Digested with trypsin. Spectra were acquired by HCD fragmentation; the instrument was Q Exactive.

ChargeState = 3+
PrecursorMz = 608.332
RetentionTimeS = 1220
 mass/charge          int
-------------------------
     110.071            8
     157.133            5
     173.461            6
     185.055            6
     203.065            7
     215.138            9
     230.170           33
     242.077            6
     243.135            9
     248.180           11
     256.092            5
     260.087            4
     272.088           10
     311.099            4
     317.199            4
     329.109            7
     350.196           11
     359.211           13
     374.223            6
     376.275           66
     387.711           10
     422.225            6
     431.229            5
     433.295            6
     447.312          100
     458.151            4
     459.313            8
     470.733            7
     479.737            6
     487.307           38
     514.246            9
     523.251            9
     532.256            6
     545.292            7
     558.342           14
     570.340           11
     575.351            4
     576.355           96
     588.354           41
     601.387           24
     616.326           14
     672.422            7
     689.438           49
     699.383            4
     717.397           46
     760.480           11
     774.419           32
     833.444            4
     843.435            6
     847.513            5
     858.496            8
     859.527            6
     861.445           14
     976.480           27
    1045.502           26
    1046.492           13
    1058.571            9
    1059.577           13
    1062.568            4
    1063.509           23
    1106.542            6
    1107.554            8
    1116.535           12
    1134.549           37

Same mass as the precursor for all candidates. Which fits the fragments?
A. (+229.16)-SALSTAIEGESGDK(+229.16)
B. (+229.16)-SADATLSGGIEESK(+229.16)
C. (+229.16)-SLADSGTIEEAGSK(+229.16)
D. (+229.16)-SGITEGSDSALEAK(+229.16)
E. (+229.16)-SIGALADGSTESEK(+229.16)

(+229.16)-SGITEGSDSALEAK(+229.16), labeled D. b and y ion matches: 4 for A, 2 for B, 3 for C, 16 for D and 4 for E.

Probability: 99%
Peak identities: y1 (376.275), y2 (447.312), y3 (576.355), y4 (689.438), y5 (760.480), y6 (847.513), b1 (317.199), b2 (374.223), b3 (487.307), b4 (588.354), b5 (717.397), b6 (774.419), b7 (861.445), b8 (976.480), b9 (1063.509), b10 (1134.549), y3-H2O (558.342), b4-H2O (570.340), b5-H2O (699.383), b7-H2O (843.435), b9-H2O (1045.502), b10-H2O (1116.535), a3 (459.313), internal-SD-H2O (185.055), internal-SD (203.065), internal-IT (215.138), internal-GSD-H2O (242.077), internal-LE (243.135), internal-GSD (260.087), tag ion (230.170)